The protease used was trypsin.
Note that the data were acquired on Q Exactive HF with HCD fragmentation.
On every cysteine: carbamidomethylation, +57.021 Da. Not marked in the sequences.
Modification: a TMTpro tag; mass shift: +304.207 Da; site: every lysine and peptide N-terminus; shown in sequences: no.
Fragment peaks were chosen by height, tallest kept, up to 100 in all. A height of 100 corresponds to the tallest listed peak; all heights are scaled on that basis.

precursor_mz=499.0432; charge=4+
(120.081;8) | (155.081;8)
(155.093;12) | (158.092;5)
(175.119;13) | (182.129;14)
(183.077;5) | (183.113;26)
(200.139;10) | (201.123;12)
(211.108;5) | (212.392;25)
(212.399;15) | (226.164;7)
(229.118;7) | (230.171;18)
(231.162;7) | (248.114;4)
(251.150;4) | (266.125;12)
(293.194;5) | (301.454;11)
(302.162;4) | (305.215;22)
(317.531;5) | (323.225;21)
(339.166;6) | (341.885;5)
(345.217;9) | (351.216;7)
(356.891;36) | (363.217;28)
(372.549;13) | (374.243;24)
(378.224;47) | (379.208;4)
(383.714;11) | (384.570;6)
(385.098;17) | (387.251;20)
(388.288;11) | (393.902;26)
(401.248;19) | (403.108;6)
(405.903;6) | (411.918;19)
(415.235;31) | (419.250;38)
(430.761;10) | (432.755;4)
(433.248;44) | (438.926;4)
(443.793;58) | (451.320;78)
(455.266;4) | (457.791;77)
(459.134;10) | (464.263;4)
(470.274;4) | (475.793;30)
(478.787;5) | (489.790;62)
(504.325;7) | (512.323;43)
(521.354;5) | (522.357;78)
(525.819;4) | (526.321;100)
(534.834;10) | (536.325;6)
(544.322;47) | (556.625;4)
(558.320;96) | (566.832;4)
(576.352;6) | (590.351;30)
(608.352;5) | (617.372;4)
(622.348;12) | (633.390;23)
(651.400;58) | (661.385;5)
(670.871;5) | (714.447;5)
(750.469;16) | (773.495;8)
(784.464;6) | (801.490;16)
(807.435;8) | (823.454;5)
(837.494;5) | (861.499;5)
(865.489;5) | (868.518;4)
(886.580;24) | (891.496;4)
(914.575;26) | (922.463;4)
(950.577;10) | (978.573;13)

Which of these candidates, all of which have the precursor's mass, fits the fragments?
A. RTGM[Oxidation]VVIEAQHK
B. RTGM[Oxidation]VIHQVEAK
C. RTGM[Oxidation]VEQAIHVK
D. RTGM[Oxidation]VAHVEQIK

Option B, RTGM[Oxidation]VIHQVEAK. Matched fragment ions of the b and y series: 6 for A, 15 for B, 6 for C and 6 for D.

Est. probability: 99%
Peaks accounted for: 451.320 [y1+]; 226.164 [y1++]; 522.357 [y2+]; 651.400 [y3+]; 750.469 [y4+]; 231.162 [b1++]; 383.714 [b4++]; 865.489 [b5+]; 433.248 [b5++]; 978.573 [b6+]; 489.790 [b6++]; 558.320 [b7++]; 372.549 [b7+++]; 622.348 [b8++]; 415.235 [b8+++]; 633.390 [y3-H2O+]; 861.499 [y5-NH3+]; 430.761 [y5-H2O++]; 801.490 [b5-CH4SO+]; 914.575 [b6-CH4SO+]; 837.494 [a5+]; 950.577 [a6+]; 379.208 [IHQ internal]; 305.215 [intact tag]